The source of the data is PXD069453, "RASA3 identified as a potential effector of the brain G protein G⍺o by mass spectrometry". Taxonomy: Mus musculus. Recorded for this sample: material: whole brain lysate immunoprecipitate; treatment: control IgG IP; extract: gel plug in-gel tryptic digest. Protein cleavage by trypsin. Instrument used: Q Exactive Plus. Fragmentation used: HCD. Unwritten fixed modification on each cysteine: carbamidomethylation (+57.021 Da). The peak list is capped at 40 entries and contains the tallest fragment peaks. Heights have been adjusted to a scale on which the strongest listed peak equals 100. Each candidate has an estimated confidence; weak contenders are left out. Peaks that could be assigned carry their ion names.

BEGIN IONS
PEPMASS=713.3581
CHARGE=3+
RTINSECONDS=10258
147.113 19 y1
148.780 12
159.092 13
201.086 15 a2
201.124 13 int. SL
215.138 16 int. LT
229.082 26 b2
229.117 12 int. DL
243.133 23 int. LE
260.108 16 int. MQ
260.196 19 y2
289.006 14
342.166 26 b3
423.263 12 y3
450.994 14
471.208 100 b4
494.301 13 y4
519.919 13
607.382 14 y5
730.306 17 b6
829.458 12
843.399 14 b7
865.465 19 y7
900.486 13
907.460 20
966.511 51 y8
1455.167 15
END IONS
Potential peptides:
  [Acetyl]-ADLEMQIESLTEELAYLK (90%)
Mods: acetylation on the N-terminus | Theoretical neutral mass: 2137.0501 Da | Error: +1.1 ppm | Bonds covered: 12 of 17 | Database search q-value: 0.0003 | Protein match: Keratin, type I cytoskeletal 10 (KRT10, P13645) | Taxon: Homo sapiens | Measured neutral mass: 2137.052 Da | Residues the ladder does not order: A1-D2, M5-Q6, E8-L10